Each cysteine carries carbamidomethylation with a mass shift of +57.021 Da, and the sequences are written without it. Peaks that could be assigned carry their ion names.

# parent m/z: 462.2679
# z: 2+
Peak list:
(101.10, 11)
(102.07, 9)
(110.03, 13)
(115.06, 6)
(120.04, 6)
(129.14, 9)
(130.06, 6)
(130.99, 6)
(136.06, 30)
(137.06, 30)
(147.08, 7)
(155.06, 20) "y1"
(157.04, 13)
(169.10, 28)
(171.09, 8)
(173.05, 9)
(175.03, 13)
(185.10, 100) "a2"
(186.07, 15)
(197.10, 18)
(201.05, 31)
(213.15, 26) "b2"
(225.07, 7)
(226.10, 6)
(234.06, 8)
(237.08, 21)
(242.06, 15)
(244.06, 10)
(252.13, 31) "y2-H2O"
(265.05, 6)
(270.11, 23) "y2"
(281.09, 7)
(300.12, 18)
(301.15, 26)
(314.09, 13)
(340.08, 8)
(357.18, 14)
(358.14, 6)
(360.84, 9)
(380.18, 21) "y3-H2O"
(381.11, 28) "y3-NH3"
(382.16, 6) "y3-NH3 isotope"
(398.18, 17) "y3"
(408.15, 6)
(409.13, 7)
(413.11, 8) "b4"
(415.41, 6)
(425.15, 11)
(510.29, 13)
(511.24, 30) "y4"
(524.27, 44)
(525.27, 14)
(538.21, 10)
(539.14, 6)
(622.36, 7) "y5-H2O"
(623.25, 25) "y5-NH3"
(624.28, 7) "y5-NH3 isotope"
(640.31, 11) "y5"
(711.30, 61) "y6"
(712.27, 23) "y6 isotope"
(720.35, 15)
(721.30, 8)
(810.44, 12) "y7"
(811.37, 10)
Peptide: IVAELQDK(+8)
Confidence: very strong, 99%
Close rivals: n/a
Calculated monoisotopic mass: 922.5215 Da | Mass error: -0.3 ppm | Explained intensity: 43% | Source protein: von Willebrand factor A domain-containing protein 5A (VWA5A, O00534) | Location: 73-80 | Taxon: Homo sapiens | Stretches of unproven order: none

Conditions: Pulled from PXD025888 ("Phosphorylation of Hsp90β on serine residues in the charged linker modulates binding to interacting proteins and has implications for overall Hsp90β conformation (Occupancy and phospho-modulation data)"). Sample source (organism): Homo sapiens. The instrument in this experiment was Orbitrap Fusion. Low-resolution MS/MS; allow 0.5 m/z on fragment masses.